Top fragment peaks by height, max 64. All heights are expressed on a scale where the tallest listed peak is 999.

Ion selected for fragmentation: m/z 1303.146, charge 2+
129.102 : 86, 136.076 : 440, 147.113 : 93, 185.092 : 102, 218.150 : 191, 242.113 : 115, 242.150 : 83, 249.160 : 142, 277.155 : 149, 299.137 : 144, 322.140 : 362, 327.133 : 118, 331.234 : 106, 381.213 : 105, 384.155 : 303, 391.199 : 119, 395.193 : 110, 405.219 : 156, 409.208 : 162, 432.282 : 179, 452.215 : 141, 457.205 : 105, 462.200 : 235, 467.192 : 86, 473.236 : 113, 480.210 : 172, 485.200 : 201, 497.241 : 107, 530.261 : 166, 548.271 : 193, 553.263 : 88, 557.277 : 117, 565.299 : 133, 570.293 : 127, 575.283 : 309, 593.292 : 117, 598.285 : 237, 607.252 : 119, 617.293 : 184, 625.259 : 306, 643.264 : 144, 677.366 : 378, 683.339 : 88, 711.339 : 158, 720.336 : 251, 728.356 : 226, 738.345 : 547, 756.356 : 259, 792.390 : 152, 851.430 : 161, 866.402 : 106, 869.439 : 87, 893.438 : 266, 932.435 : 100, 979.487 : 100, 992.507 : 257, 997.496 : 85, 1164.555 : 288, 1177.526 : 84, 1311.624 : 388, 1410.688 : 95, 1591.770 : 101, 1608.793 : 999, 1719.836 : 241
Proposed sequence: IGTTGYYIQPTVFGDVTDNMTIAK (99%)
Modified residues: none
Formula: C117H181N27O38S
Intensity explained: 67%
Backbone bonds with an ion: 15 of 23
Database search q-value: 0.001
Order not fixed by the main ion series: I1-Y6, P10-T11, G14-D15, N19-M20
Assignments:
129.102 → y(1)-H2O+
136.076 → imm. Y
147.113 → y(1)+
218.150 → y(2)+
242.150 → internal IQ
249.160 → internal YI-CO
277.155 → internal YI
299.137 → internal YY-CO
322.140 → internal TGY
327.133 → internal YY
331.234 → y(3)+
384.155 → internal GYY
432.282 → y(4)+
485.200 → internal TGYY
497.241 → internal GYYI
565.299 → a(6)+
575.283 → b(6)-H2O+
593.292 → b(6)+
617.293 → internal PTVFGD
677.366 → y(6)+
728.356 → a(7)+
738.345 → b(7)-H2O+
756.356 → b(7)+
792.390 → y(7)+
851.430 → b(8)-H2O+
869.439 → b(8)+
893.438 → y(8)+
979.487 → b(9)-H2O+
992.507 → y(9)+
997.496 → b(9)+
1164.555 → y(11)+
1311.624 → y(12)+
1410.688 → y(13)+
1591.770 → y(15)-NH3+
1608.793 → y(15)+
1719.836 → y(16)-NH3+

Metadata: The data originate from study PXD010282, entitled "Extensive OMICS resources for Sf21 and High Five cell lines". The study's record names Spodoptera frugiperda and Trichoplusia ni. Sample conditions: strain: Sf21; material: cells; extract: tryptic peptides, high pH reversed-phase prefractionated; method: MaxQuant Andromeda peak list, HCD FTMS. Protease: trypsin. Note that fragments of known charge are reported as if singly charged.